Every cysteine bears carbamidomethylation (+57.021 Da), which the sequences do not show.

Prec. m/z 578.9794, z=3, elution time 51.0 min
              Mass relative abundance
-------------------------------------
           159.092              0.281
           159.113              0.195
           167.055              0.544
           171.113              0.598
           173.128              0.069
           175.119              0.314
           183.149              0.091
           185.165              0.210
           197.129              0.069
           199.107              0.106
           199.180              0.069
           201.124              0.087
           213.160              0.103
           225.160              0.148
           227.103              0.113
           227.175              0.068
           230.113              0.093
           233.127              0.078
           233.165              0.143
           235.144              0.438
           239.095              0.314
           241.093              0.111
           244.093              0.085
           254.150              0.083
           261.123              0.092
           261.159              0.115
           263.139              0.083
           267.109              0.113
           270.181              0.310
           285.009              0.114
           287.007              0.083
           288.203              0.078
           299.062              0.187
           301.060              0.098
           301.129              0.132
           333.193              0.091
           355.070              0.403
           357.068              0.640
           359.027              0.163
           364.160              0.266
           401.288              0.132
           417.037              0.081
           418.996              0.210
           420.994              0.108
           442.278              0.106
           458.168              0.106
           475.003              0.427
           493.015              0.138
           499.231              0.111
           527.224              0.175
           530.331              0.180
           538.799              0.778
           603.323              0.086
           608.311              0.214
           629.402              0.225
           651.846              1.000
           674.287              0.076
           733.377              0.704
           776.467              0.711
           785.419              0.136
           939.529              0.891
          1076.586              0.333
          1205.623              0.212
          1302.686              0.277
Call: GLVYPEHYFVE(me)VLR
Estimated confidence: 55%
Other contenders: none
Precursor neutral mass: 1733.916 Da
Matched peaks:
m/z 175.12: y1
m/z 288.20: y2
m/z 530.33: y4
m/z 629.40: y5
m/z 776.47: y6
m/z 939.53: y7
m/z 1076.59: y8
m/z 538.80: y8++
m/z 1205.62: y9
m/z 603.32: y9++
m/z 1302.69: y10
m/z 651.85: y10++
m/z 733.38: y11++
m/z 171.11: b2
m/z 270.18: b3
m/z 185.17: internal-LV-CO
m/z 199.11: internal-PE-CO
m/z 213.16: internal-LV
m/z 227.10: internal-PE
m/z 233.13: internal-YP-CO
m/z 235.14: internal-VY-CO
m/z 261.12: internal-YP
m/z 263.14: internal-VY
m/z 267.11: internal-EH
m/z 301.13: internal-HY
m/z 364.16: internal-PEH
m/z 527.22: internal-YPEH

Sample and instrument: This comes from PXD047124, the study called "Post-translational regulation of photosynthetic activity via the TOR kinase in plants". Taxonomy: Nicotiana benthamiana. Proteolytic enzyme: trypsin. Recorded with HCD fragmentation (instrument: Q Exactive).